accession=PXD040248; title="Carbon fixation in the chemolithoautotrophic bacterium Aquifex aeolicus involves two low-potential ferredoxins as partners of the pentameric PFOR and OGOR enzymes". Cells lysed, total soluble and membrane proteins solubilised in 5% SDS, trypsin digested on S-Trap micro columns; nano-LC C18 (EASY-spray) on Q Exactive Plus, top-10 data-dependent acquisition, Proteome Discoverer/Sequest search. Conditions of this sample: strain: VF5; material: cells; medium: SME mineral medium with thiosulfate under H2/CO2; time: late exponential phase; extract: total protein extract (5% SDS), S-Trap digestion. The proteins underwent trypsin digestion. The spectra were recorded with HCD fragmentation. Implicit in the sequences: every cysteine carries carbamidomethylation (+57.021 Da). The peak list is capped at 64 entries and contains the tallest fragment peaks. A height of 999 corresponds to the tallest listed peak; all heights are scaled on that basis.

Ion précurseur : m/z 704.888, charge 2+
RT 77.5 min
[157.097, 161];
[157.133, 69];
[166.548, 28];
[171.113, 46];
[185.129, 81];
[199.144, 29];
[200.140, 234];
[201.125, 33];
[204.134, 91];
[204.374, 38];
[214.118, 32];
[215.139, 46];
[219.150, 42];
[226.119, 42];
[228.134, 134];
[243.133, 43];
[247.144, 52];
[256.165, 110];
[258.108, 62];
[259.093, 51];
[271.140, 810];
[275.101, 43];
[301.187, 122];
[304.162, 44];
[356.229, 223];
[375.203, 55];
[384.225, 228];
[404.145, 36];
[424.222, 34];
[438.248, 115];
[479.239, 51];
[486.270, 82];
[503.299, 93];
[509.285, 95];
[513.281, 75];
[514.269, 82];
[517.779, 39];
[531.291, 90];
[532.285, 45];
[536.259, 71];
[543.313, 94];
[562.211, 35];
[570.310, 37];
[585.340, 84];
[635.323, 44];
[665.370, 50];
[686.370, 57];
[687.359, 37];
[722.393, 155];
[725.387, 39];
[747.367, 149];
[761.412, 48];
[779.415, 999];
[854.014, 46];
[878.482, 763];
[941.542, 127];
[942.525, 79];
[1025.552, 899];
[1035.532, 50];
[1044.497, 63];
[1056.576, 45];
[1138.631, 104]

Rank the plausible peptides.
{"GVNIFVGGGVAHGPK": "confident"}

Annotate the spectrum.
157.097 = b2, 171.113 = internal VA, 200.140 = internal NI-CO, 214.118 = internal VN, 219.150 = internal FV-CO, 228.134 = internal NI, 247.144 = internal FV, 271.140 = b3, 301.187 = y3, 356.229 = a4, 375.203 = internal NIF, 384.225 = b4, 438.248 = y4, 503.299 = a5, 509.285 = y5, 513.281 = y11^2, 514.269 = b5-NH3, 531.291 = b5, 665.370 = y7, 722.393 = y8, 779.415 = y9, 878.482 = y10, 1025.552 = y11, 1138.631 = y12

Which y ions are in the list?
y3, y4, y5, y7, y8, y9, y10, y11 and y12.

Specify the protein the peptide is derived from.
Large ribosomal subunit protein uL4 (rplD, O66432), residues 68 to 82.

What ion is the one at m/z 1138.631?
The annotation at m/z 1138.631 is y12, which stands for the last 12 residues (IFVGGGVAHGPK), charge 1+.

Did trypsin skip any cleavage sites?
No missed sites.